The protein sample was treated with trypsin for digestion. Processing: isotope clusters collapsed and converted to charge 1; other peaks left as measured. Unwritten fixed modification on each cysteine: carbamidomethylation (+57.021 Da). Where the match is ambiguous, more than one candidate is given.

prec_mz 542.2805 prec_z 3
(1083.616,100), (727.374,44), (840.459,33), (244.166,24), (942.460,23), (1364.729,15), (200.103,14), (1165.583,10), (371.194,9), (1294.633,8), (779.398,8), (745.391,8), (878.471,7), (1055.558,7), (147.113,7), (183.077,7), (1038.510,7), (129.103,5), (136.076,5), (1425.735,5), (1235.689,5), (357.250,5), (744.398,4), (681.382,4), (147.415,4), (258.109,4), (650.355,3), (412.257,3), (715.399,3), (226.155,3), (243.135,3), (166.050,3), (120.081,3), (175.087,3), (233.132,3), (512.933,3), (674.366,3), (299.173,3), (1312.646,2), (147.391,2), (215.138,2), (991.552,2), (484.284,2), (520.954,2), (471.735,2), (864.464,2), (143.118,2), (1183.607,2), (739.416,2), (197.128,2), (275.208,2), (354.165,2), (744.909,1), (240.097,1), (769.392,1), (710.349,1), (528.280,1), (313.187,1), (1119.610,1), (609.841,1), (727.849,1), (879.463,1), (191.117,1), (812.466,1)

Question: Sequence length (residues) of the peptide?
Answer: The peptide is 13 residues long.

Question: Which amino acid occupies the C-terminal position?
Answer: K, lysine.

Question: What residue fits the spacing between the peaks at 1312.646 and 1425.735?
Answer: Observed difference: 113.089. Matching residue: leucine or isoleucine (L/I). Residue mass: 113.084.

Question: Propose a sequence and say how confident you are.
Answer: AQIEQIYEEM(ox)VKK 99%

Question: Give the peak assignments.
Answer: 129.10 y1-H2O, 136.08 immonium Y, 147.11 y1, 183.08 b2-NH3, 200.10 b2, 275.21 y2, 313.19 b3, 357.25 y3-NH3, 371.19 QIE internal, 471.74 y7²⁺, 528.28 y8²⁺, 650.36 y5, 715.40 y6-CH4SO, 779.40 y6, 942.46 y7, 991.55 y8-CH4SO, 1038.51 y8-NH3, 1119.61 y9-CH4SO, 1165.58 y9-H2O, 1183.61 y9, 1294.63 y10-H2O, 1312.65 y10, 1425.74 y11

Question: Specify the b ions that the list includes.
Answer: b2 and b3.

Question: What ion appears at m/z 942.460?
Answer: The m/z 942.460 peak is y7, meaning the last 7 residues (YEEMVKK), charge 1+.